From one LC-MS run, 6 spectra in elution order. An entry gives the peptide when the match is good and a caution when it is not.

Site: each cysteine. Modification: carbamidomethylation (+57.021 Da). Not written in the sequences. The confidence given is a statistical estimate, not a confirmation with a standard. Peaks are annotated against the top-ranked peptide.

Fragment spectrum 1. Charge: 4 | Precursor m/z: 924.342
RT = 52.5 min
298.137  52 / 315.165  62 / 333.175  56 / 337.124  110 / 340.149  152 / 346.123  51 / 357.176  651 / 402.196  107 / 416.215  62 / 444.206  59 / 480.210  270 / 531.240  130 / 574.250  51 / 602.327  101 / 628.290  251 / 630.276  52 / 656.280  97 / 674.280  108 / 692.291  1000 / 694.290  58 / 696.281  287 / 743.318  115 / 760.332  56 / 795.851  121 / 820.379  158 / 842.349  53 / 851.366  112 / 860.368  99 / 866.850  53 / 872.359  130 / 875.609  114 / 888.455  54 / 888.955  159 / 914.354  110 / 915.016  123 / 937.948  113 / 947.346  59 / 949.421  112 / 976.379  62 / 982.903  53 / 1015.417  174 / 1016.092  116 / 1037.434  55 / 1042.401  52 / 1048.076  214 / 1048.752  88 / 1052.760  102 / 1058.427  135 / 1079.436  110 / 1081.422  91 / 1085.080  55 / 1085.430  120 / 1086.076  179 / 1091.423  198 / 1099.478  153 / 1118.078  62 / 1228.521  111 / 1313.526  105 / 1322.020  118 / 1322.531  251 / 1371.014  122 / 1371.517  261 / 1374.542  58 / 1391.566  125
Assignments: 333.175 is y3, 480.210 is y4, 692.291 is y6, 820.379 is y7, 949.421 is y8, 1322.531 is y11, 357.176 is b3, 444.206 is b4, 630.276 is b6, 1099.478 is b10, 1228.521 is b11, 315.165 is y3-18, 531.240 is y5-64, 628.290 is y6-64, 674.280 is y6-18, 1391.566 is y12-98, 696.281 is y12-98^2+, 760.332 is y13-98^2+, 795.851 is y14-98^2+, 860.368 is y15-98^2+, 340.149 is b3-17, 416.215 is a4, 346.123 is ESE internal, 402.196 is SEGK internal
Leading candidate: NLESEGKPEDEGS(+79.97)T(+79.97)EDEAKS(+79.97)DEEEKPDM(+15.99)EGK - probable, 90%

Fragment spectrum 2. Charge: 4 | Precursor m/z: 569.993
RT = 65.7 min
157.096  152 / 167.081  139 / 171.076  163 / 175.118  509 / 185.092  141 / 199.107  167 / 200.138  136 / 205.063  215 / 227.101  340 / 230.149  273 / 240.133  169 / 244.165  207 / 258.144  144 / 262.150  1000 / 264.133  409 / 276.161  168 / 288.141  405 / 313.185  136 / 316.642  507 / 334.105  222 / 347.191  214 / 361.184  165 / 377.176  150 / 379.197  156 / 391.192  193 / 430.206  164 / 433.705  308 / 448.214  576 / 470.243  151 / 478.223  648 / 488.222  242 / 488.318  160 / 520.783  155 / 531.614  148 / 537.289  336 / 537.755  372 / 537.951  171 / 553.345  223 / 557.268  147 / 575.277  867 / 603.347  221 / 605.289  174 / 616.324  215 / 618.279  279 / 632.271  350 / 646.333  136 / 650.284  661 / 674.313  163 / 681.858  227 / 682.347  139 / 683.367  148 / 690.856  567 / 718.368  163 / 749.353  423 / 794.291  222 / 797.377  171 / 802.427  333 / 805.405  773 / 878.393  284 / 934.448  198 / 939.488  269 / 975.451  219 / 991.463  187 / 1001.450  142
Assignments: 175.118 is y1, 391.192 is y3, 478.223 is y4, 575.277 is y5, 288.141 is y5^2+, 557.268 is y5-18, 1001.450 is y9-18
Leading candidate: DGESHEENETKSEDLPSSER picked at isotope +2 - favoured, 65%; or DGESHEEN(+0.98)ETKSEDLPSSER picked at isotope +1 - outside chance, 20%
Either deamidation, or the instrument picked a heavier isotope.

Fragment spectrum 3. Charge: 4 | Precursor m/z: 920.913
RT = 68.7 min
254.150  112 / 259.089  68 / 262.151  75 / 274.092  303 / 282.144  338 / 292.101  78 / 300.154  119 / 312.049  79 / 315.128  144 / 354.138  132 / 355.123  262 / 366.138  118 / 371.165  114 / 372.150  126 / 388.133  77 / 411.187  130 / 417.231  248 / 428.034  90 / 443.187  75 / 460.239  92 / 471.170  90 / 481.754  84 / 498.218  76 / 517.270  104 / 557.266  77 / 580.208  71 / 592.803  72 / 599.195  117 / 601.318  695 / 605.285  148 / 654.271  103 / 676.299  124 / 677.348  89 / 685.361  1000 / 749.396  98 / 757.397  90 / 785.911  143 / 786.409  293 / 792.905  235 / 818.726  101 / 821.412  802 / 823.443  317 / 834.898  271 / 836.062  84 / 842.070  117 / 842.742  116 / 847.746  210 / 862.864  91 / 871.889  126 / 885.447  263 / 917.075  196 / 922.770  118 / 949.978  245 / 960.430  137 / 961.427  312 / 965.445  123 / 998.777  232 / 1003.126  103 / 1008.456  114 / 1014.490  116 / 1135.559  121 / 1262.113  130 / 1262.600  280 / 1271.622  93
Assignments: 417.231 is y7^2+, 481.754 is y8^2+, 517.270 is y9^2+, 601.318 is y11^2+, 685.361 is y13^2+, 749.396 is y14^2+, 792.905 is y15^2+, 821.412 is y16^2+, 885.447 is y17^2+, 949.978 is y18^2+, 1014.490 is y19^2+, 1135.559 is y21^2+, 757.397 is y21^3+, 300.154 is b3, 592.803 is y11-17^2+, 282.144 is b3-18, 411.187 is b4-18, 654.271 is b6-18, 259.089 is EE internal, 371.165 is QQN internal, 372.150 is N(+0.98)QQ internal, 388.133 is EEE internal
Leading candidate: EVAEN(+0.98)QQNQS(+79.97)SDLEEEKGSQPAPAAESQSSLRR - outside chance, 25%; or EVAENQQNQS(+79.97)SDLEEEKGSQPAPAAESQSSLRR picked at isotope +1 - outside chance, 25%; or EVAENQQNQSS(+79.97)DLEEEKGSQPAPAAESQSSLRR picked at isotope +1 - outside chance, 15%; or EVAENQQN(+0.98)QS(+79.97)SDLEEEKGSQPAPAAESQSSLRR - outside chance, 15%; or other - outside chance, 20%

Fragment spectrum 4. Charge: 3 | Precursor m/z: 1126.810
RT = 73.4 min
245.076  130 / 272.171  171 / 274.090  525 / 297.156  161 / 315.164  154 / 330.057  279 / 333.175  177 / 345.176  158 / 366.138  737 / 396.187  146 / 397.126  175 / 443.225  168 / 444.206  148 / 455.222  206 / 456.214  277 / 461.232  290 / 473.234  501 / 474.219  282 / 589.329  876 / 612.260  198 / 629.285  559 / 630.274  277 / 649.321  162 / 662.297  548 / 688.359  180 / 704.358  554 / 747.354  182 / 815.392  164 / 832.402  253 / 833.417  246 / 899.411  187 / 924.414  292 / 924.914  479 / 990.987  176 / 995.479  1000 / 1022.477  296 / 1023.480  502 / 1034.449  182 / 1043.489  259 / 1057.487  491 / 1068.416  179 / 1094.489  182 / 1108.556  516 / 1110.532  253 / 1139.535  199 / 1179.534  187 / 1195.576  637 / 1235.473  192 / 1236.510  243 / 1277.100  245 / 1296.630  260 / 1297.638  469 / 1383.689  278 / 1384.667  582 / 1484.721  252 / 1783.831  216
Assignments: 333.175 is y3, 461.232 is y4, 589.329 is y5, 704.358 is y6, 832.402 is y7, 995.479 is y8, 1108.556 is y9, 1195.576 is y10, 1296.630 is y11, 1383.689 is y12, 1484.721 is y13, 924.414 is y16^2+, 1022.477 is y18^2+, 345.176 is b3, 473.234 is b4, 315.164 is y3-18, 443.225 is y4-18, 444.206 is y4-17, 815.392 is y7-17, 1783.831 is y16-64, 455.222 is b4-18, 456.214 is b4-17, 629.285 is b6-98, 1235.473 is b11-98, 924.914 is y16^2+ isotope, 1297.638 is y11 isotope
Leading candidate: SEKQSS(+79.97)PDQVS(+79.97)PVSEM(+15.99)TSTSLYQDKQEGK picked at isotope +2 - favoured, 80%; or SEKQS(+79.97)SPDQVS(+79.97)PVSEM(+15.99)TSTSLYQDKQEGK picked at isotope +2 - outside chance, 15%
Positional isomers that this scan does not fully resolve.

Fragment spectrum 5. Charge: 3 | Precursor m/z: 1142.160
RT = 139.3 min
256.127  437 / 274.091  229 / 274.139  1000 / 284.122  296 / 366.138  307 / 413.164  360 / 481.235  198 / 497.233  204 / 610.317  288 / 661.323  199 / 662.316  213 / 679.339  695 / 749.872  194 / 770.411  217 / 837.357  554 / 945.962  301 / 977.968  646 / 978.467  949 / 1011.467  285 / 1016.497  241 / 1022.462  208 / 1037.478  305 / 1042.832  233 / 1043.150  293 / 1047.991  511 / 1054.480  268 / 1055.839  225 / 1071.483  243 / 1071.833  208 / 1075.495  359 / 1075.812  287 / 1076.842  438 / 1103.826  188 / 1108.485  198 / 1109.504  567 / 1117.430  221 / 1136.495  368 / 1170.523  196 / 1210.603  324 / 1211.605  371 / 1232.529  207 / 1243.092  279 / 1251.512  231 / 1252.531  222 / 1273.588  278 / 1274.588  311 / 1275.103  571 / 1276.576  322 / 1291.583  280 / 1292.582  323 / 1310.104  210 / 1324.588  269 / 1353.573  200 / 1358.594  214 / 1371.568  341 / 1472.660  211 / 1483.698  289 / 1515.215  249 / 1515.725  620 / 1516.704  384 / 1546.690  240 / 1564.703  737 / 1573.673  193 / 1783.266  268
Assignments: 749.872 is y12^2+, 977.968 is y16^2+, 497.233 is b5, 610.317 is b6, 945.962 is y16-64^2+, 1047.991 is y18-98^2+, 1275.103 is y22-98^2+, 1358.594 is y23-98^2+, 679.339 is b7-98, 1371.568 is b13-98, 978.467 is y16^2+ isotope
Leading candidate: TPPSNLS(+79.97)PIEDAS(+79.97)PTEELRQAAEM(+15.99)EELHR picked at isotope +1 - uncertain, 55%; or other - uncertain, 45%

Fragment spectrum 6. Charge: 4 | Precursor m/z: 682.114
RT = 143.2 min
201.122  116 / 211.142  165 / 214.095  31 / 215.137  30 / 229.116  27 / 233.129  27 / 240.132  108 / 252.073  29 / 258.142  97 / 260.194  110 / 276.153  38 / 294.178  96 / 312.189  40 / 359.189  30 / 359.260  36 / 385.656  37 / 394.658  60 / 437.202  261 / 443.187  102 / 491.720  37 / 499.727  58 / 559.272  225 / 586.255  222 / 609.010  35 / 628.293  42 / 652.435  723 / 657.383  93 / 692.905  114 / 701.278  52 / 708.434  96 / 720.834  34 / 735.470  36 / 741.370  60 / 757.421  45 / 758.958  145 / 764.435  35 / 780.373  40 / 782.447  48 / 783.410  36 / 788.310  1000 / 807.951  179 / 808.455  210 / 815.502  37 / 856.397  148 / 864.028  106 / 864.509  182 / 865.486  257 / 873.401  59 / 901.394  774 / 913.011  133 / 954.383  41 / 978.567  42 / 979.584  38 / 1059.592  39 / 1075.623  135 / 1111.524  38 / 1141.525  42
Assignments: 260.194 is y2, 359.260 is y3, 652.435 is y6, 657.383 is y11^2+, 692.905 is y12^2+, 757.421 is y13^2+, 807.951 is y14^2+, 913.011 is y16^2+, 609.010 is y16^3+, 788.310 is b7, 394.658 is b7^2+, 901.394 is b8, 499.727 is b9^2+, 1111.524 is b10, 735.470 is y7-98, 708.434 is y13-98^2+, 758.958 is y14-98^2+, 815.502 is y15-98^2+, 864.028 is y16-98^2+, 385.656 is b7-18^2+, 873.401 is a8, 201.122 is DL-28 internal, 211.142 is LP internal, 215.137 is LT internal, 229.116 is DL internal, 294.178 is PPV internal, 312.189 is PLT internal, 808.455 is y14^2+ isotope
Leading candidate: SN(+0.98)GREQDLPLTEAVRPKT(+79.97)PPVVIK - probable, 85%; or other - outside chance, 15%

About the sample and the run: Species in the dataset: Macaca mulatta and Rattus norvegicus. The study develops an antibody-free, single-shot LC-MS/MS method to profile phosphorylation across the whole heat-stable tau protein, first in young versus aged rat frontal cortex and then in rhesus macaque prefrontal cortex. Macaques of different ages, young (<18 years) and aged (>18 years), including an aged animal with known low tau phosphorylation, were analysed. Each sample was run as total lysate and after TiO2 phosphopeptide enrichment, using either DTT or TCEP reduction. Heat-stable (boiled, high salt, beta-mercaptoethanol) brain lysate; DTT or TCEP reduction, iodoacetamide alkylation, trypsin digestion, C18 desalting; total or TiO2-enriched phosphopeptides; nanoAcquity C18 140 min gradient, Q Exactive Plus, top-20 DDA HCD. Enzyme used for proteolysis: trypsin.